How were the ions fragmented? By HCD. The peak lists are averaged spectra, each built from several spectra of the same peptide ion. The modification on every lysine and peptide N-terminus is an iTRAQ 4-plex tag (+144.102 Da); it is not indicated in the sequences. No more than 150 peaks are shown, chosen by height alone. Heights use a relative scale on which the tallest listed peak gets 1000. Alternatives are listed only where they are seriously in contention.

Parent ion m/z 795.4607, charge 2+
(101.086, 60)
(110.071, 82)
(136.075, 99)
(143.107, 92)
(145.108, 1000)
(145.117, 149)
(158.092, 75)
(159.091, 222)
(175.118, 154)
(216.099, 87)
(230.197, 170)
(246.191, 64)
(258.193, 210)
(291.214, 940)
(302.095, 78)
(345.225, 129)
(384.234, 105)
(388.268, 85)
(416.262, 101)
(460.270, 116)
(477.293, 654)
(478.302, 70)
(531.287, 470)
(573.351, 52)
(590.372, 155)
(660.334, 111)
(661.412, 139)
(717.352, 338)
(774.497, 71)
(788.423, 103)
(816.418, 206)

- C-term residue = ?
  Lysine, symbol K.

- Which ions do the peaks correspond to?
  y1+ 291.214
y2+ 477.293
y3+ 590.372
y4+ 661.412
y5+ 774.497
b1+ 258.193
b2+ 345.225
b3+ 416.262
b4+ 531.287
b5+ 660.334
b6+ 717.352
b7+ 816.418
y2-NH3+ 460.270
y3-NH3+ 573.351
a1+ 230.197
a3+ 388.268
a7+ 788.423
internal-DEG 302.095
Imm-W 159.091
cleaved tag 145.108
y2+ isotope 478.302

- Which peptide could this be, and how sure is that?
  ISADEGVLALWK
Estimated confidence: 99%

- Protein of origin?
  Mitochondrial dicarboxylate/tricarboxylate transporter DTC (DTC, Q9C5M0), residues 157 to 168.

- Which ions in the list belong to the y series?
  y1, y2, y3, y4 and y5.

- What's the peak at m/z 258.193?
  The signal at m/z 258.193 corresponds to b1+, namely the first residue (I), charge 1+.

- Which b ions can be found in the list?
  b1, b2, b3, b4, b5, b6 and b7.